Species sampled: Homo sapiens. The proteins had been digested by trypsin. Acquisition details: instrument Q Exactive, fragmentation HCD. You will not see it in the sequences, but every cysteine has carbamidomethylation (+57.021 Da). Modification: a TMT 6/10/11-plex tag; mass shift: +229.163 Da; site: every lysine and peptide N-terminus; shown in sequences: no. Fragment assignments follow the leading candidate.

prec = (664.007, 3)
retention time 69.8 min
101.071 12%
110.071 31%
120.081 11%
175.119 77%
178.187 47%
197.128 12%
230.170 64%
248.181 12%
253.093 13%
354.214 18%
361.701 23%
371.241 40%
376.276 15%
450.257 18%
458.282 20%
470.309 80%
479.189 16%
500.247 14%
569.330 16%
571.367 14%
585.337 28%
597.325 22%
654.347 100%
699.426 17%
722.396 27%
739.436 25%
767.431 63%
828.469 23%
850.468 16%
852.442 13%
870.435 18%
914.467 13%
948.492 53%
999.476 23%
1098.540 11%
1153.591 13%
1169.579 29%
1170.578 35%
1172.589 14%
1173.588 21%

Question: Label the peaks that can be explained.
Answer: 175.119: y1; 371.241: y3; 470.309: y4; 585.337: y5; 722.396: y6; 361.701: y6^2; 948.492: y8; 450.257: b2; 597.325: b3; 654.347: b4; 767.431: b5; 914.467: b6; 354.214: y3-17; 850.468: b6-64; 569.330: a3; 739.436: a5; 197.128: VP internal; 253.093: HD internal; 479.189: PEHD internal; 101.071: imm Q; 110.071: imm H; 120.081: imm F; 230.170: cleaved tag

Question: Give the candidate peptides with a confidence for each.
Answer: YGFGLM[Oxidation]QPEHDVPVR (prob. 0.99)

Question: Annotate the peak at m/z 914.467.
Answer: m/z 914.467 corresponds to b6, i.e. the first 6 residues (YGFGLM), charge 1+.

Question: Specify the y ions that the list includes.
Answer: y1, y3, y4, y5, y6 and y8.